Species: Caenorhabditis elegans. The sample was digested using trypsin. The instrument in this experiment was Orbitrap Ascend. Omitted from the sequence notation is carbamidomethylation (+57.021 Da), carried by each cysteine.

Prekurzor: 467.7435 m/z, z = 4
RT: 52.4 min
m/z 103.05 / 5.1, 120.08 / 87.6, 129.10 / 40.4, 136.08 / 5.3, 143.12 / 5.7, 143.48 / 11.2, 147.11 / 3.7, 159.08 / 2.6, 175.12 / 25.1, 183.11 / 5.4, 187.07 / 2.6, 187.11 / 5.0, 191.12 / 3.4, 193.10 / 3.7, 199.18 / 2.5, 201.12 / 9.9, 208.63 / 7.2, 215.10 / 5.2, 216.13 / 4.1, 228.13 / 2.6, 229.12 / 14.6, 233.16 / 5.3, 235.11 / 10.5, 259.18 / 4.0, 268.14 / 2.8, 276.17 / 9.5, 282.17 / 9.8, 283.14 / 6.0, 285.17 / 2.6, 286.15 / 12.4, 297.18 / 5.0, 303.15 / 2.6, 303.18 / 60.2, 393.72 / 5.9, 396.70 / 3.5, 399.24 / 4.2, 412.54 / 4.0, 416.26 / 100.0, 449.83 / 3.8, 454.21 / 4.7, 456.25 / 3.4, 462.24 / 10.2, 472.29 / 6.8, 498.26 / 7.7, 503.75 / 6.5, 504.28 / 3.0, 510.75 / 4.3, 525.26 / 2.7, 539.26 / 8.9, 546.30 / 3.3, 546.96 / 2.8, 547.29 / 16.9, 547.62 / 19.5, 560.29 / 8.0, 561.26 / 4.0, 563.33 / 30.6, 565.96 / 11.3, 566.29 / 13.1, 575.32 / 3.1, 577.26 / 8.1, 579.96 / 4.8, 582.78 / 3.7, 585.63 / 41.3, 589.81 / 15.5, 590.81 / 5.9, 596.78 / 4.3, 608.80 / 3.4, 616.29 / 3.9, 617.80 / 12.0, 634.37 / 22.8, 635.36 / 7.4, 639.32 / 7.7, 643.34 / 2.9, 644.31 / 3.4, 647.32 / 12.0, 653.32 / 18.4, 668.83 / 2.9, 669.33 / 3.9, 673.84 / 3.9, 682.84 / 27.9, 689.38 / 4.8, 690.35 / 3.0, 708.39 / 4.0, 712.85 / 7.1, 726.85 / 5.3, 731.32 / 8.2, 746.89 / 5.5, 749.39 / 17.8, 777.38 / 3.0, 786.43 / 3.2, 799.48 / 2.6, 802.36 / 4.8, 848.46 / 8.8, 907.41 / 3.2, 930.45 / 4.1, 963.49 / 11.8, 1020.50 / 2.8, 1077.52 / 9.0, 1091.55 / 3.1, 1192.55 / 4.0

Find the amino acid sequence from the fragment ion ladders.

The uncharged mass of the precursor at m/z 467.7435 (4+) is 1866.945 Da.

Take water plus a proton (19.018) as the start and read the y series from the C-terminus:
y1 175.12: +156.10 = R
y2 303.18: +128.06 = Q
y3 416.26: +113.08 = L/I
y4 563.33: +147.07 = F
y5 634.37: +71.04 = A
y6 749.39: +115.02 = D
y7 848.46: +99.07 = V
y8 963.49: +115.03 = D
End of the y ladder to MH+: 904.46 = an unresolved gap

We read the b series from the N-terminus, starting from a proton (1.007):
b2 229.12: +228.11 = a gap (could be D + L/I, or E + V, or M + P, in either order)
b4 504.28: +275.16 = a gap (could be F + K, in either order)
b5 575.32: +71.04 = A
b6 690.35: +115.03 = perhaps D
b7 777.38: +87.03 = S
b9 1020.50: +243.12 = a gap (could be D + K, or G + W, or R + S, in either order)

The complement of y 963.49 lies 128.09 from b 777.38: K

The steps fix <gap 228.11><gap 275.16>A<gap 115.03>SKDVDAFLQR, where a mass stands for residues that they leave open. L stands for leucine or isoleucine, which have the same mass.

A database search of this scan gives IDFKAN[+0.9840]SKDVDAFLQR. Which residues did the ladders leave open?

228.11 Da is ID, whose residues add up to 228.111.
275.16 Da is FK, whose residues add up to 275.163.
115.03 Da is N[+0.9840], whose residues add up to 115.027.
Whole peptide: calculated 1866.948 Da, measured 1866.945.

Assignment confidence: high
Assigned peaks: imm(F) 120.08, int(AN[+0.9840]-CO) 159.08, y1 175.12, int(AN[+0.9840]) 187.07, int(DV-CO) 187.11, a2 201.12, y3^2+ 208.63, int(DV) 215.10, int(SK) 216.13, b2 229.12, int(FK) 276.17, y4^2+ 282.17, y2-H2O 285.17, y2-NH3 286.15, y2 303.18, y3-NH3 399.24, y3 416.26, int(DFKA) 462.24, y13^3+ 498.26, b4 504.28, b9^2+ 510.75, y9^2+ 546.30, y14^3+ 547.29, y14^3+ 13C 547.62, b10^2+ 560.29, y4 563.33, b5 575.32, y15^3+ 585.63, y10^2+ 589.81, b11-H2O^2+ 608.80, b11^2+ 617.80, y5 634.37, b12-H2O^2+ 644.31, y11^2+ 647.32, b12^2+ 653.32, y12-H2O^2+ 673.84, y12^2+ 682.84, b6 690.35, b13^2+ 726.85, y13^2+ 746.89, y6 749.39, b7 777.38, y7 848.46, y8 963.49, b9 1020.50